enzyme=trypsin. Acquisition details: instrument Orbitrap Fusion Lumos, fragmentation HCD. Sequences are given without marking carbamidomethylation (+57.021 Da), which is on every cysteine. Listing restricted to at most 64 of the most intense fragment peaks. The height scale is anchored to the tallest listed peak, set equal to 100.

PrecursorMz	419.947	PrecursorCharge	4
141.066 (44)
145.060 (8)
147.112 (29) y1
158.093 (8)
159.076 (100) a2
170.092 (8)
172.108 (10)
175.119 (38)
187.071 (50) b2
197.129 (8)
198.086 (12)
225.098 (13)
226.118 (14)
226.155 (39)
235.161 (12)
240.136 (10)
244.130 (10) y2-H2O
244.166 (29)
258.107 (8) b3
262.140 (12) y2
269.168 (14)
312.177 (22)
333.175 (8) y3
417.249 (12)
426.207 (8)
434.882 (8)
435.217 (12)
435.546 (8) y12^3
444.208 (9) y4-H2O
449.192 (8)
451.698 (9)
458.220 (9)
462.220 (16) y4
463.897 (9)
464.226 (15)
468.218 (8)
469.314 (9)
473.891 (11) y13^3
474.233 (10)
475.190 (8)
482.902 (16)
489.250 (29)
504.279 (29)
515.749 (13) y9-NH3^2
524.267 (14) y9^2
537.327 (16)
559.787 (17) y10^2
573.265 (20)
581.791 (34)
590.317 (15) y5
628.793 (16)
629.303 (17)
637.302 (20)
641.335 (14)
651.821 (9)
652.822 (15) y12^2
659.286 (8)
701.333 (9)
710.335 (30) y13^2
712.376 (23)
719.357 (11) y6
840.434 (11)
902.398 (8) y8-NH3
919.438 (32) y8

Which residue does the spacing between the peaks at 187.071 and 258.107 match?
The step is 71.036; alanine (A) has residue mass 71.037 and matches it.

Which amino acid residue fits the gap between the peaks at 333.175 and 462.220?
Subtraction gives 129.045, which matches the residue mass of glutamate (E) (129.043).

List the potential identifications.
1. DAADGEAKAEEKEADK (0.99)